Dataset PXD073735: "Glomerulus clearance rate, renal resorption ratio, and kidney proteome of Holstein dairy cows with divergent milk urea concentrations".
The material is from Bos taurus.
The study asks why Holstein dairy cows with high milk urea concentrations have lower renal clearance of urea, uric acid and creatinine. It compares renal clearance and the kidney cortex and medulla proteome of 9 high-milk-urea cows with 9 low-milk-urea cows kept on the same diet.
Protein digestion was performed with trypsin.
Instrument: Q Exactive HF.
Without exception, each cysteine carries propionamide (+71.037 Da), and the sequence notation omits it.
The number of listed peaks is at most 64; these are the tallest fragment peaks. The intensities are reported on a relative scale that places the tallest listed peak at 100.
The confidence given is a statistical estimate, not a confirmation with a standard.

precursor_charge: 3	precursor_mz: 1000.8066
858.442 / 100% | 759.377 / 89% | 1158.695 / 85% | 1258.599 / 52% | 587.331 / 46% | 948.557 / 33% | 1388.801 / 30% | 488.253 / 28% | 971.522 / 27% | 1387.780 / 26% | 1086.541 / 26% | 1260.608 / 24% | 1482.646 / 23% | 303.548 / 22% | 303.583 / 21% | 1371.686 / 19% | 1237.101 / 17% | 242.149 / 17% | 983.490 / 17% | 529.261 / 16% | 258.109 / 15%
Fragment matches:
ion	m/z
y5+	488.253
y6+	587.331
y8+	759.377
y9+	858.442
y10+	971.522
y11+	1086.541
y13+	1258.599
y14+	1371.686
b5+	529.261
int LQ	242.149
int QE	258.109
Possible peptides:
1. SALQEM(ox)GVEAHEAIM(ox)IGDDIVGDVGGAQR | 90%
Formula: C123H202N36O47S2 | Theoretical neutral mass: 2999.3965 Da | Cleavages seen: 9 of 28 | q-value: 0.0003 | Species: Bos taurus | Residues the ladder does not order: S1-E5, M6-M15, G17-D18, G22-D23, G25-R29